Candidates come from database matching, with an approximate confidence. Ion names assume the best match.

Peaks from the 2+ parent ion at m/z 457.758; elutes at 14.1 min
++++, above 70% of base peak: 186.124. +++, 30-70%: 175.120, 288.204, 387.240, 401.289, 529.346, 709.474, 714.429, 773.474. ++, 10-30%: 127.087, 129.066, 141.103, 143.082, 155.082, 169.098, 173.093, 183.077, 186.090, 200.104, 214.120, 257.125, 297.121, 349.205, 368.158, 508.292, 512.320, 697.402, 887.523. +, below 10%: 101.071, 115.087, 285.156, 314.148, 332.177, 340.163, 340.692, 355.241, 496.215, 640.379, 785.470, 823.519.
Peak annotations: 529.346 -> y4, 714.429 -> y6, 175.120 -> y1, 401.289 -> y3, 288.204 -> y2, 186.090 -> int GQ, 173.093 -> a2, 183.077 -> b2-H2O, 257.125 -> int QQ, 512.320 -> y4-NH3, 368.158 -> b4-H2O, 129.066 -> int AG, 349.205 -> y6-NH3²⁺, 697.402 -> y6-NH3, 496.215 -> b5-H2O, 314.148 -> int GQQ, 101.071 -> imm. Q, 785.470 -> y7, 640.379 -> y5-NH3
Interpretation: EAGQQILR
Chance of being right: 0.99
Close rivals: -
Mods: none
Theoretical neutral mass: 913.4981 Da
Matched intensity: 50%
Bonds covered: 6 of 7
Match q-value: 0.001
Protein: Adenylosuccinate lyase (SAMN02745219_02436, A0A1M6IVM6)

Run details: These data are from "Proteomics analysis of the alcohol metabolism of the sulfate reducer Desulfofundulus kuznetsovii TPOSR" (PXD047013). The sample material stems from Desulfofundulus sp. TPOSR. The sample: strain: TPOSR (DSM 110707); genome: GCF_011393055.1; material: cells; treatment: lactate (20 mM) as electron donor; time: mid-exponential phase. Protease used: trypsin. Measured on Orbitrap Exploris 480 (HCD).